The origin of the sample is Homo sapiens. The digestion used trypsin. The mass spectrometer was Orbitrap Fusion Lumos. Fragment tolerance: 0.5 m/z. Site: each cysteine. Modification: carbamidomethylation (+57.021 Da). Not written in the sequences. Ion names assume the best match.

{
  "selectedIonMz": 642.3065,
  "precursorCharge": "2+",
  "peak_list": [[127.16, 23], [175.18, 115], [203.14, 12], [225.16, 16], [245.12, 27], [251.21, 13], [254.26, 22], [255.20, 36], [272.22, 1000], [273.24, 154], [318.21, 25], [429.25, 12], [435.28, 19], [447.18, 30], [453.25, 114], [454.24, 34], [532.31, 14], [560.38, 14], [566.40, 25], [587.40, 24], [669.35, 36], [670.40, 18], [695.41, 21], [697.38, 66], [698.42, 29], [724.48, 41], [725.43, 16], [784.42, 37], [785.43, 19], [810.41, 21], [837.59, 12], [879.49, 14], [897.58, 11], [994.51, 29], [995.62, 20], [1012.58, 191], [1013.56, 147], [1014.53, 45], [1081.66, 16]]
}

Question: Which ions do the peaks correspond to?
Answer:
272.22  y2
587.40  y5
724.48  y6
203.14  b2
318.21  b3
447.18  b4
560.38  b5
697.38  b6
784.42  b7
897.58  b8
1012.58  b9
254.26  y2-H2O
255.20  y2-NH3
429.25  b4-H2O
879.49  b8-H2O
994.51  b9-H2O
669.35  a6
175.18  y1 or a2
698.42  b6 iso1
725.43  y6 iso1
785.43  b7 iso1
995.62  b9-H2O iso1
1013.56  b9 iso1

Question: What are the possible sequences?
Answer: {"AMDELHSLDPR": 0.99}